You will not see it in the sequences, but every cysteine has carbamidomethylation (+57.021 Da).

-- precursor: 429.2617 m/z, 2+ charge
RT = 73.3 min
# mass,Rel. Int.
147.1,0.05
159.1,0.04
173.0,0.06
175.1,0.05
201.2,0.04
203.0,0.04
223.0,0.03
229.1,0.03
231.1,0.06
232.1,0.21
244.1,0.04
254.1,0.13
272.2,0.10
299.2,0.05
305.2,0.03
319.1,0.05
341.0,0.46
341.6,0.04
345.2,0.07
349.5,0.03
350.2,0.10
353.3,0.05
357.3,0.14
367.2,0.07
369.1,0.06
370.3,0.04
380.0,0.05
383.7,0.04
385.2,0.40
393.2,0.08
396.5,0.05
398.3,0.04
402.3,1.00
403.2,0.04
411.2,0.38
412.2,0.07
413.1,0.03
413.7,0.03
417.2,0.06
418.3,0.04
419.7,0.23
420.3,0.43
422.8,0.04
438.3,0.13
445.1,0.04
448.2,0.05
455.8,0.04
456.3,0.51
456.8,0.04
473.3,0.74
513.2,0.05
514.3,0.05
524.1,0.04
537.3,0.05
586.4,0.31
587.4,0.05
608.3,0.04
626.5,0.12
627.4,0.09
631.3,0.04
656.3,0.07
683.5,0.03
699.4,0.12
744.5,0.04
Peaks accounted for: 175.1 y1 +R, 232.1 y2 +G, 345.2 y3 +L, 402.3 y4 +G, 473.3 y5 +A, 586.4 y6 +L, 699.4 y7 +L, 350.2 y7++, 159.1 b2 +AS, 272.2 b3 +L, 385.2 b4 +L, 456.3 b5 +A, 513.2 b6 +G, 626.5 b7 +L, 683.5 b8 +G, 254.1 b3-H2O, 367.2 b4-H2O, 438.3 b5-H2O, 608.3 b7-H2O, 244.1 a3, 357.3 a4, 420.3 precursor-H2O++, 403.2 y4 isotope, 587.4 y6 isotope
Proposed sequence: ASLLAGLGR
Posterior probability: 99%
Other candidates: none
Modified residues: none
Mass error: -4.9 ppm
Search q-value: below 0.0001
Species: Prymnesium parvum
Residues the ladder does not order: A1-S2

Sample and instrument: The specimen is from Prymnesium parvum. Sample details: strain: 12B1; material: lyophilized cell pellet; extract: tryptic peptides (urea/SDS lysate). The digest was prepared with trypsin. Fragmentation by CID; spectra measured on Orbitrap Fusion. Low-resolution MS/MS; allow 0.5 m/z on fragment masses.